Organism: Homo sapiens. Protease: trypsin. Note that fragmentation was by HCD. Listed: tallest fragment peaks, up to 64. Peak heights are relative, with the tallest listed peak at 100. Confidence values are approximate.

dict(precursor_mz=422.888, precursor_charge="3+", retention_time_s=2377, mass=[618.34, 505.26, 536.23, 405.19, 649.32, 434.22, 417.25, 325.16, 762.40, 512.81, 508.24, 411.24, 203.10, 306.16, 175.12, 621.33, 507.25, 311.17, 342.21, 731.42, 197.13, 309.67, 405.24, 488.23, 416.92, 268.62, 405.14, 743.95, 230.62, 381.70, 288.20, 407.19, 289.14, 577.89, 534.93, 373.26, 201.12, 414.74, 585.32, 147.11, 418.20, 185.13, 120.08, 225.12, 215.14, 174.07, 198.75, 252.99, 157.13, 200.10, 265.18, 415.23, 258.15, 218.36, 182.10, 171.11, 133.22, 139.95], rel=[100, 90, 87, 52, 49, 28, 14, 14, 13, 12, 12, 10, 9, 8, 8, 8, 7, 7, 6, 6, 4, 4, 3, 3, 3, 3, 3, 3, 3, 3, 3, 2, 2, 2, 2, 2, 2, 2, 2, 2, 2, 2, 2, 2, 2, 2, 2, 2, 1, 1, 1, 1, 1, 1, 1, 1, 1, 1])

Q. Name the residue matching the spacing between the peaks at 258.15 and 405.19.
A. A difference of 147.04 is observed; it matches methionine (M) with oxidation, residue mass 147.04.

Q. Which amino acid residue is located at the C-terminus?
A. Residue: arginine (R).

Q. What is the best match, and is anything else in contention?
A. RTM(ox)MLLAQMR (prob. 0.98)

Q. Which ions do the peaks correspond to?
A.
175.12 → y1
306.16 → y2
434.22 → y3
505.26 → y4
618.34 → y5
309.67 → y5^2+
731.42 → y6
258.15 → b2
405.19 → b3
203.10 → b3^2+
536.23 → b4
268.62 → b4^2+
649.32 → b5
325.16 → b5^2+
762.40 → b6
381.70 → b6^2+
289.14 → y2-17
488.23 → y4-17
585.32 → b5-64
508.24 → a4
157.13 → internal LA-28
185.13 → internal LA
200.10 → internal AQ

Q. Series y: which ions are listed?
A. y1, y2, y3, y4, y5 and y6.

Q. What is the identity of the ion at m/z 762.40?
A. The identity of the m/z 762.40 peak is b6: the first 6 residues (RTMMLL), charge 1+.

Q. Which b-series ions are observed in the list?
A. b2, b3, b4, b5 and b6.

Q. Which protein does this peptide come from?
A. Interferon alpha-6 (IFNA6, P05013), residues 36 to 45.